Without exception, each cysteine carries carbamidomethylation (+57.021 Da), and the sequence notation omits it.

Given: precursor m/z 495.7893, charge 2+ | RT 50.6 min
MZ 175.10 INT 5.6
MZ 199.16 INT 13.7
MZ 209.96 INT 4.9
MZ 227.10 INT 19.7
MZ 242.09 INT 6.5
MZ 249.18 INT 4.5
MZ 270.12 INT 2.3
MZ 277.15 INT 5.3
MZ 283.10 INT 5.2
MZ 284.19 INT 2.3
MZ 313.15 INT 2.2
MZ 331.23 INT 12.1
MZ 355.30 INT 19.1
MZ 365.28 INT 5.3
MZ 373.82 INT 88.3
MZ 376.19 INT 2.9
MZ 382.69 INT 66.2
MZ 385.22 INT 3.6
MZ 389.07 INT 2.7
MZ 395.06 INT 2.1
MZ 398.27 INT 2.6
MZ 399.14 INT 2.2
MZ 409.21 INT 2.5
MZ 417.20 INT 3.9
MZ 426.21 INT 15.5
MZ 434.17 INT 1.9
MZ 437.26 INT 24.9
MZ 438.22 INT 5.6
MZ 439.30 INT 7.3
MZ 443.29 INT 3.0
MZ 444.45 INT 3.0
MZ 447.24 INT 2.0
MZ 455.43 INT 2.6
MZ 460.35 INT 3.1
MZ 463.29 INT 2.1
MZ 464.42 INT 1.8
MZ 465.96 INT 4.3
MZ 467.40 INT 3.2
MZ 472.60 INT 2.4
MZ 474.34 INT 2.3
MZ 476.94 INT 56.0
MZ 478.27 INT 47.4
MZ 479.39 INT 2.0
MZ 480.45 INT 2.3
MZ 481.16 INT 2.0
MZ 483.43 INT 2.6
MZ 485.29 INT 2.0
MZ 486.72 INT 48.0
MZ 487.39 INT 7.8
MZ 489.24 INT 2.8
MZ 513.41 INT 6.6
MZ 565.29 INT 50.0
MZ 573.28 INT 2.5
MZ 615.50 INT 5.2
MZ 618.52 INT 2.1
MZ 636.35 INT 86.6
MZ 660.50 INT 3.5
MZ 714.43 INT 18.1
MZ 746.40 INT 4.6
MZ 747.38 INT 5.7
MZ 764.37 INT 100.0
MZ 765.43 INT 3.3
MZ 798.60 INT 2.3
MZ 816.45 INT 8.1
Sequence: LLQASFK(fo)R
Conf.: probable, 90%
Modifications: formylation on K7; Formula: C45H75N13O12; Calculated monoisotopic mass: 989.5658 Da; Mass error: -1.8 ppm; Explained intensity: 73%; Bond coverage: 6 of 7; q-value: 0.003
Matched peaks: y1 at 175.10, y2 at 331.23, y3 at 478.27, y4 at 565.29, y5 at 636.35, y6 at 764.37, y6^2 at 382.69, b2 at 227.10, b3 at 355.30, b4 at 426.21, b5 at 513.41, b6 at 660.50, b7 at 816.45, y2-H2O at 313.15, y3-H2O at 460.35, y6-H2O at 746.40, y6-NH3 at 747.38, y6-H2O^2 at 373.82, b4-NH3 at 409.21, a2 at 199.16, a4 at 398.27, prec-H2O^2 at 486.72, y3 iso1 at 479.39, y6 iso1 at 765.43

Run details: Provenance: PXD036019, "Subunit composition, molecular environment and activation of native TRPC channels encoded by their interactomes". The study covers Mus musculus and Rattus norvegicus. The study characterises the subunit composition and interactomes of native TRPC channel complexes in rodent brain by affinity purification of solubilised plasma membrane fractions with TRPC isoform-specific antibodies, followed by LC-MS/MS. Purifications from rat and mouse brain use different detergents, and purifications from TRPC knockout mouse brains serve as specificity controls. Sample conditions: material: brain plasma membrane-enriched fraction; extract: solubilised in ComplexioLyte CL-91. The proteins were cleaved with trypsin. Fragment tolerance: 0.5 m/z.